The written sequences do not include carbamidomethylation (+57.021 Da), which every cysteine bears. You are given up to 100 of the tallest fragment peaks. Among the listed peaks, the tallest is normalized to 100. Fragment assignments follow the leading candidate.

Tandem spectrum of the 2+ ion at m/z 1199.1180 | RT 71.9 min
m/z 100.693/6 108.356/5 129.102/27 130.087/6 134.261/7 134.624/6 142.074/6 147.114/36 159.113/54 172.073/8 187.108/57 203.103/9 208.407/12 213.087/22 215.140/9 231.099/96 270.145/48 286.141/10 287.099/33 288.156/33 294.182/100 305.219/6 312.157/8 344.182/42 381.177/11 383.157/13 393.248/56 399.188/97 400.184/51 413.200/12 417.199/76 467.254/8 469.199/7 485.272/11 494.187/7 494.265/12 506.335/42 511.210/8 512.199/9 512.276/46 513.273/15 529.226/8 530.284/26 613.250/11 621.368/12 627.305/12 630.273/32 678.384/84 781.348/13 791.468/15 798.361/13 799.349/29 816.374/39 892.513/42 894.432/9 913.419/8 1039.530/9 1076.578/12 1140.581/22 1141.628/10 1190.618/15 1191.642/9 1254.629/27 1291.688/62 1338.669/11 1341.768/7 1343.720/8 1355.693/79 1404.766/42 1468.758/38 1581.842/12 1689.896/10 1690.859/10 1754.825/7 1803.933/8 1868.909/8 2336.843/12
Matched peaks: y1-18 129.102 | y1-17 130.087 | y1 147.114 | a2 159.113 | int NG 172.073 | b2 187.108 | int TE-28 203.103 | int TE-18 213.087 | int IT 215.140 | int TE 231.099 | b3-18 270.145 | int GDI 286.141 | int NGD 287.099 | b3 288.156 | y2 294.182 | int TEL 344.182 | y3 393.248 | b4-18 399.188 | int LNGD 400.184 | b4 417.199 | y4 506.335 | b5-18 512.276 | b5 530.284 | y5 621.368 | b6-17 627.305 | y6 678.384 | y7 791.468 | b8-18 798.361 | b8-17 799.349 | b8 816.374 | y8 892.513 | y9 1039.530 | y10 1140.581 | prec-17^2 1190.618 | y11 1254.629 | y12-64 1291.688 | y12-17 1338.669 | y12 1355.693 | y13-64 1404.766 | y13 1468.758 | y14 1581.842
Interpretation: SVTELNGDIITNTM(ox)TLGDIVFK
Reliability: 0.99
Formula: C104H173N25O37S | Calculated monoisotopic mass: 2396.2145 Da | Precursor mass error: +2.9 ppm | Matched intensity: 81% | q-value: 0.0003 | Measured neutral mass: 2396.221 Da | Residues the ladder does not order: S1-V2, N6-D8

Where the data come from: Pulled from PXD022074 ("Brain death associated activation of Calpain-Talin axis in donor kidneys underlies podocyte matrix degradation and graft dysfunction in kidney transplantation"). organism=Homo sapiens. The sample: run type: fraction series; material: kidney cortex biopsy, pooled; fraction: gel slice 23. The digesting enzyme was trypsin. Instrument: Q Exactive HF.